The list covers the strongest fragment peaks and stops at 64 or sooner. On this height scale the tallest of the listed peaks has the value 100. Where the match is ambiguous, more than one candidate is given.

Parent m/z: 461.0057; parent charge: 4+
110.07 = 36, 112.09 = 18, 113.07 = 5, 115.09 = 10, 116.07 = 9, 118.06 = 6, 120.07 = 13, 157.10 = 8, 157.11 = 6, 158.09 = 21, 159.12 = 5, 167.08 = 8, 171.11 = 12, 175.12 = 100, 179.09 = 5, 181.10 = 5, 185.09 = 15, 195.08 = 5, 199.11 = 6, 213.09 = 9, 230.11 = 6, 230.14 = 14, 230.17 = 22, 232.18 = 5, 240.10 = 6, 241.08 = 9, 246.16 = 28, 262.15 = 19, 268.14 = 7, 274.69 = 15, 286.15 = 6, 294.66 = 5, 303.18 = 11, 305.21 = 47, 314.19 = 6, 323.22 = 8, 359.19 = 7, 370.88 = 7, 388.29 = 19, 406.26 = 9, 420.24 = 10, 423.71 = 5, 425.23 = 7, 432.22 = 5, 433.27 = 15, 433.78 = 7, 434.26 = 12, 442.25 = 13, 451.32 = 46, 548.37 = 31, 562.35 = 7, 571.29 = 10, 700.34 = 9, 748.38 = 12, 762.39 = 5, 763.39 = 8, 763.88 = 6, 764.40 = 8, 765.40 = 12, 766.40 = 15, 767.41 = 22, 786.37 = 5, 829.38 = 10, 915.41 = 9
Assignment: [+304.2071]-EK[+304.2071]EEEEQRR
Confidence in the match: 99%
Runners-up: none
Modifications: a TMTpro tag on the N-terminus and a TMTpro tag on K2 | Molecular formula: C64[13C]14H131N19[15N]4O27 | Calculated mass: 1839.9936 Da | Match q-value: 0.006 | Protein: Eukaryotic translation initiation factor 3 subunit A (Eif3a, P23116) | Species: Mus musculus | Observed mass: 1839.994 Da | Residues the ladder does not order: Q7-R8
Annotated peaks:
175.12,y1+
230.14,y3++
294.66,y4++
359.19,y5++
423.71,y6++
434.26,b1+
433.78,b2++
157.11,y1-H2O+
158.09,y1-NH3+
314.19,y2-NH3+
442.25,y3-NH3+
571.29,y4-NH3+
286.15,y4-NH3++
700.34,y5-NH3+
829.38,y6-NH3+
406.26,a1+
112.09,imm(R-NH3)
305.21,whole tag

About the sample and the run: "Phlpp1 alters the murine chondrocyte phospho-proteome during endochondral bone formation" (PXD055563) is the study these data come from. The sample was obtained from Mus musculus. Sample conditions: material: chondrocytes; extract: total protein (unenriched); fraction: 04. Proteins were proteolysed with trypsin. Measured on Orbitrap Fusion Lumos.